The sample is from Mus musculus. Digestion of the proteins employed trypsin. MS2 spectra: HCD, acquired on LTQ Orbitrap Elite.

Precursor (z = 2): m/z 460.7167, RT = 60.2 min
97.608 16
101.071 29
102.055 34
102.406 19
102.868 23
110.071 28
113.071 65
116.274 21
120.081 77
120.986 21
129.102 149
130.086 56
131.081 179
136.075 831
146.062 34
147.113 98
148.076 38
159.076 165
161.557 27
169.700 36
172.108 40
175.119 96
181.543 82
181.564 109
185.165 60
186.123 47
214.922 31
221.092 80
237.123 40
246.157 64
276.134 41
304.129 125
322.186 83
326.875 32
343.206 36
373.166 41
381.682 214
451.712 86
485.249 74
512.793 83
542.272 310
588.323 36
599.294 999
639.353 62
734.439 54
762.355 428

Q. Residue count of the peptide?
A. Residue count: 8.

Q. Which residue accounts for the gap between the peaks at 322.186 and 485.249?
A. The residue mass of tyrosine (Y) is 163.063, which matches the gap of 163.063.

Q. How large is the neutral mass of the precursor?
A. 919.419 Da, from (m/z − 1.00728) × 2.

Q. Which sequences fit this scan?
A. GTYGGYFR
ID confidence: near certain
Also possible: none close

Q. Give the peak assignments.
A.
599.294 → y5
136.075 → imm Y
762.355 → y6
542.272 → y4
381.682 → y6++
131.081 → a2
159.076 → b2
304.129 → b3-H2O
175.119 → y1
451.712 → p-H2O++
322.186 → y2
221.092 → internal YG
120.081 → imm F
485.249 → y3
373.166 → y6-NH3++

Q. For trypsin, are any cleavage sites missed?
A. No, none.

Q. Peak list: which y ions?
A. y1, y2, y3, y4, y5 and y6.

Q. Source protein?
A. Eukaryotic translation initiation factor 3 subunit C (Eif3c, Q8R1B4), residues 877 to 884.

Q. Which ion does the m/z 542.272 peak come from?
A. It is y4 at m/z 542.272: the last 4 residues (GYFR), charge 1+.